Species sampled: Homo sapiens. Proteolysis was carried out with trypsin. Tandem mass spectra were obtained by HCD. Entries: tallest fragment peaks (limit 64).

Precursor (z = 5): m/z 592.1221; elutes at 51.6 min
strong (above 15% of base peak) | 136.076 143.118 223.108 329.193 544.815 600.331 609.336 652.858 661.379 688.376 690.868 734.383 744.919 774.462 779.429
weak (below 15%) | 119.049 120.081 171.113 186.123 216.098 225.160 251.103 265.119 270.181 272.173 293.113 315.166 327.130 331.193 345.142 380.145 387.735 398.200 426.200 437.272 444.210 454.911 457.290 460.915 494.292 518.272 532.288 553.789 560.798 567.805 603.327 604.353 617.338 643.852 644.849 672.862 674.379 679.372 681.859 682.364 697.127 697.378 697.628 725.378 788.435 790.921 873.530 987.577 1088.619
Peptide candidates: {"GLVGAAHTRQELAAISYETNVLGFKGPR picked at isotope +1": "probable, 90%"}
Calculated monoisotopic mass: 2954.5726 Da
Intensity explained: 90%
Backbone bonds with an ion: 18 of 27
Measured neutral mass: 2955.574 Da (M+1 peak)
Order taken from the database: G1-L2, G4-E11, P27-R28
Assignments: 120.08 F immonium, 136.08 Y immonium, 143.12 a2, 171.11 b2, 186.12 internal KG, 216.10 internal TN, 223.11 internal SY-CO, 251.10 internal SY, 265.12 internal YE-CO, 270.18 b3, 272.17 y2, 293.11 internal YE, 315.17 internal TNV, 327.13 internal ETN-H2O, 329.19 y3, 331.19 y6^2, 345.14 internal ETN, 380.15 internal SYE, 387.74 y7^2, 437.27 y8^2, 444.21 internal ETNV, 457.29 y4, 460.92 y12^3, 494.29 y9^2, 544.82 y10^2, 560.80 b11^2, 600.33 y11-H2O^2, 604.35 y5, 609.34 y11^2, 617.34 b12^2, 643.85 b13-H2O^2, 652.86 b13^2, 661.38 y6, 679.37 b14-H2O^2, 681.86 y12-H2O^2, 682.36 y12-H2O^2 isotope, 688.38 b14^2, 690.87 y12^2, 725.38 y13-H2O^2, 734.38 y13^2, 744.92 b15^2, 774.46 y7, 779.43 b16-H2O^2, 788.44 b16^2, 790.92 y14^2, 873.53 y8, 987.58 y9, 1088.62 y10